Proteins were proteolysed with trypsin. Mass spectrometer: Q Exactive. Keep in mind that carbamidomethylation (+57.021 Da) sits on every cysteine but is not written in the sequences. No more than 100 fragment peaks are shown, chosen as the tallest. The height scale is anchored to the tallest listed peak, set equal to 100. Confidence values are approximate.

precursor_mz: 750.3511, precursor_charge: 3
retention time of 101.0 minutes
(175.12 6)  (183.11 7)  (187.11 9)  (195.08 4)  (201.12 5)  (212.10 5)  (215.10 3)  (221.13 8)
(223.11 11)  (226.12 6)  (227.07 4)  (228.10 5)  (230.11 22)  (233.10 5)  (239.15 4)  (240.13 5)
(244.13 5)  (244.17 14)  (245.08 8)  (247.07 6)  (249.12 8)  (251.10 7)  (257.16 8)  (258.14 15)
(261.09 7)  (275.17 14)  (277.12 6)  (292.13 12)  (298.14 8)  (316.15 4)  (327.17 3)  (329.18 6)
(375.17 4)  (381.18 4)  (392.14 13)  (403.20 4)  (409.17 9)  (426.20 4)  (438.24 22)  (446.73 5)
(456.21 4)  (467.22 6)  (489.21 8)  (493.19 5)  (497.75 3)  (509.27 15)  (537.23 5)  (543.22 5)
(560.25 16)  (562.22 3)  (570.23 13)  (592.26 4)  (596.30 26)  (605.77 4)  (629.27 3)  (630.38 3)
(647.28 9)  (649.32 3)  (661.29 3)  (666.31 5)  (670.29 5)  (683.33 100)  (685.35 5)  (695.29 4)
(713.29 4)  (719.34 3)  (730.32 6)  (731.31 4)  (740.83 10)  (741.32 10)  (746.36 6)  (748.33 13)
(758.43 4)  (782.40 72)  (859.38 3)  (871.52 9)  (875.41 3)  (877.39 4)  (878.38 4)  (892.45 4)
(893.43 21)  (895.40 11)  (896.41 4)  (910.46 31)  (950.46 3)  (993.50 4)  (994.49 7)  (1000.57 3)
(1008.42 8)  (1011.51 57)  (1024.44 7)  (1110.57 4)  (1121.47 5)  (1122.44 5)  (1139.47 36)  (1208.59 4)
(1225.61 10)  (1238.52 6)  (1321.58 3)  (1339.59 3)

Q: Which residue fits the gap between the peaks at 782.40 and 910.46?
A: Taking the difference yields 128.06, in agreement with glutamine (Q), residue mass 128.06.

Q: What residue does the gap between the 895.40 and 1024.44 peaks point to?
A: Observed 129.04, residue mass 129.04, matched to glutamate (E).

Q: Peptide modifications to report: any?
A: The answer is no.

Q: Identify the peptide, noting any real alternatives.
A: MDKNASTFEDVTQVSSAYQK (0.99)

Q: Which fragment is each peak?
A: [(183.11, "int(VT-H2O)"), (187.11, "int(VS)"), (201.12, "int(VT)"), (212.10, "int(TQ-H2O)"), (215.10, "int(DV)"), (221.13, "int(TF-CO)"), (227.07, "int(ED-H2O)"), (230.11, "int(TQ)"), (244.13, "int(DK)"), (245.08, "int(ED)"), (247.07, "b2"), (249.12, "int(TF)"), (257.16, "y2-H2O"), (258.14, "y2-NH3"), (275.17, "y2"), (277.12, "int(FE)"), (292.13, "int(YQ)"), (298.14, "int(DVT-H2O)"), (316.15, "int(DVT)"), (329.18, "int(VTQ)"), (375.17, "b3"), (392.14, "int(FED)"), (409.17, "int(SSAY)"), (438.24, "y3"), (446.73, "y8-H2O^2"), (489.21, "b4"), (493.19, "int(TFED)"), (497.75, "y9-NH3^2"), (509.27, "y4"), (560.25, "b5"), (570.23, "b10^2"), (596.30, "y5"), (629.27, "b6-H2O"), (647.28, "b6"), (661.29, "b12-H2O^2"), (666.31, "y6-NH3"), (670.29, "b12^2"), (683.33, "y6"), (730.32, "b7-H2O"), (748.33, "b7"), (782.40, "y7"), (877.39, "b8-H2O"), (878.38, "b8-NH3"), (892.45, "y8-H2O"), (893.43, "y8-NH3"), (895.40, "b8"), (910.46, "y8"), (993.50, "y9-H2O"), (994.49, "y9-NH3"), (1011.51, "y9"), (1024.44, "b9"), (1110.57, "y10"), (1121.47, "b10-H2O"), (1122.44, "b10-NH3"), (1139.47, "b10"), (1208.59, "y11-NH3"), (1225.61, "y11"), (1321.58, "b12-H2O"), (1339.59, "b12")]

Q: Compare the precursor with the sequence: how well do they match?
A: That is an error of -0.1 ppm, since the calculated m/z is 750.3512.

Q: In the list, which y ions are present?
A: y2, y3, y4, y5, y6, y7, y8, y9, y10 and y11.

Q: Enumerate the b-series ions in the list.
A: b2, b3, b4, b5, b6, b7, b8, b9, b10 and b12.